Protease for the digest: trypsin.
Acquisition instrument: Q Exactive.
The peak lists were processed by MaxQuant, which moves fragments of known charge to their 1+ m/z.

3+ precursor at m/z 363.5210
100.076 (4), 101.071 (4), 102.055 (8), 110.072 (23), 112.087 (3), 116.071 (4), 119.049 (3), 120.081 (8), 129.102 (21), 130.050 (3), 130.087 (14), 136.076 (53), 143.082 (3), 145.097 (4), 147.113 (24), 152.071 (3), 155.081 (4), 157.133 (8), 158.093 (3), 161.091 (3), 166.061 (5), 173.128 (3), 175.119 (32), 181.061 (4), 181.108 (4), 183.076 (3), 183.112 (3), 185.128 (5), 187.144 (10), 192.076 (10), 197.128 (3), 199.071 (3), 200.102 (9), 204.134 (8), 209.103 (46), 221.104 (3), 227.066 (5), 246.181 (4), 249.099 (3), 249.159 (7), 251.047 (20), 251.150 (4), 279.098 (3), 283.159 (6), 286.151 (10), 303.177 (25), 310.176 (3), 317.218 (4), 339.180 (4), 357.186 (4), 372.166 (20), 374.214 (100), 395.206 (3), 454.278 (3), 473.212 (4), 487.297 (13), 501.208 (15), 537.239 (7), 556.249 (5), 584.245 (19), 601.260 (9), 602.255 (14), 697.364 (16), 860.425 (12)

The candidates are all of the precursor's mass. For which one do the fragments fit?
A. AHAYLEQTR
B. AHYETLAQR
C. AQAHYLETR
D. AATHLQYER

Select B (AHYETLAQR). Compare the matched b and y ions: 2 for A, 8 for B, 2 for C and 2 for D.

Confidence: 99%
Assigned peaks:
101.071,imm. Q
102.055,imm. E
110.072,imm. H
112.087,imm. R-NH3
136.076,imm. Y
157.133,int LA-CO
158.093,y1-NH3
175.119,y1
181.108,a2
185.128,int LA
200.102,int AQ
209.103,b2
286.151,y2-NH3
303.177,y2
357.186,y3-NH3
372.166,b3
374.214,y3
473.212,a4
487.297,y4
501.208,b4
584.245,b5-H2O
602.255,b5